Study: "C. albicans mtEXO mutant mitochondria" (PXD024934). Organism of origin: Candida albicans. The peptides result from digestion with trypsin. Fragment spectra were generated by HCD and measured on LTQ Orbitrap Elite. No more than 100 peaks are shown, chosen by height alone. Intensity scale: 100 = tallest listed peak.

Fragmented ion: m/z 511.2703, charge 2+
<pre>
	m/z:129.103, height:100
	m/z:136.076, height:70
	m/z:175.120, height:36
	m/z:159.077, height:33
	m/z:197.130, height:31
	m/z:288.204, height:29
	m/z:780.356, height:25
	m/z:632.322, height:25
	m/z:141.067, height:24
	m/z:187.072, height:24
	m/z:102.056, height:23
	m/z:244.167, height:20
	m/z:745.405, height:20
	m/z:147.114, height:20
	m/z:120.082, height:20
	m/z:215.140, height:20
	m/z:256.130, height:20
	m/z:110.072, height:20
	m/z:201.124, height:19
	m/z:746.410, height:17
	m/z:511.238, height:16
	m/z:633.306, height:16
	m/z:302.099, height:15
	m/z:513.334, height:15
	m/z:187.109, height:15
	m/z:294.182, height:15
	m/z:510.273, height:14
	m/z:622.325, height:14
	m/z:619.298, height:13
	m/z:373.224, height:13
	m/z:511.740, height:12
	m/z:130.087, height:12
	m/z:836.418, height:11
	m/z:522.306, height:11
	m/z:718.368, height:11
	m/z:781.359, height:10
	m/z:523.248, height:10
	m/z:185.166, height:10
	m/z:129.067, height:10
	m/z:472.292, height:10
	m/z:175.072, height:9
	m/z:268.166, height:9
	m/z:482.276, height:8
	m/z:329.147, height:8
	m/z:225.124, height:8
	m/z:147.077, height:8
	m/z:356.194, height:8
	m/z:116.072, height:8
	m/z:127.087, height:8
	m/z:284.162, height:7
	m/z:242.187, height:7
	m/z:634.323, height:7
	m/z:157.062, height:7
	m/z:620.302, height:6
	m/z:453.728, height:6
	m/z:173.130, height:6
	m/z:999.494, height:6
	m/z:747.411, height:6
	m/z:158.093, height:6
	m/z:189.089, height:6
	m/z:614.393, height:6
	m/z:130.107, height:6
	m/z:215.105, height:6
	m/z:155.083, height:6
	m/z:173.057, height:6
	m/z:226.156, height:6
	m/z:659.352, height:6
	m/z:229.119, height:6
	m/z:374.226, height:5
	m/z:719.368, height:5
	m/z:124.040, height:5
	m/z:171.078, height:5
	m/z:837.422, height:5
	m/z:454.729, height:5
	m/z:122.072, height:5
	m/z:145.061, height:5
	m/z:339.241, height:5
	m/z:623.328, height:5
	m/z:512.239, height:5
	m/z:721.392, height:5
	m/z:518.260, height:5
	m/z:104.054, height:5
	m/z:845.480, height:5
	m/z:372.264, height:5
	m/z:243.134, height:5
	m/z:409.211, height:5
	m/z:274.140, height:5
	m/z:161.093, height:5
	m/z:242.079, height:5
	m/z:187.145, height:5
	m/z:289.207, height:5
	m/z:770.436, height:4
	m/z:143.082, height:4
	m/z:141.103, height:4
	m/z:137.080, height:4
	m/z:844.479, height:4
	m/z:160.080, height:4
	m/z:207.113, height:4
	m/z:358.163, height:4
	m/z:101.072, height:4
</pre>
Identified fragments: {"120.08": "imm. F", "158.09": "y1-NH3", "175.12": "y1", "242.19": "b2", "288.20": "y2", "289.21": "y2 M+1", "518.26": "y4", "780.36": "y6", "781.36": "y6 M+1"}
Top candidate: LKFDDDLR
ID confidence: 90%
Modifications: none; Elemental formula: C45H72N12O15; Calculated mass: 1020.5240 Da; Mass error: +2.0 ppm; Backbone bonds with an ion: 4 of 7; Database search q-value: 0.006; Order not shown by the fragments: L1-K2, F3-D4
Apparently also in the isolation window: GEDVVNDFK/2 at m/z 511.75, with y1 147.11, b2 187.07, y2 294.18, b3 302.10, y3 409.21, y5 622.33, y6 721.39, y7 836.42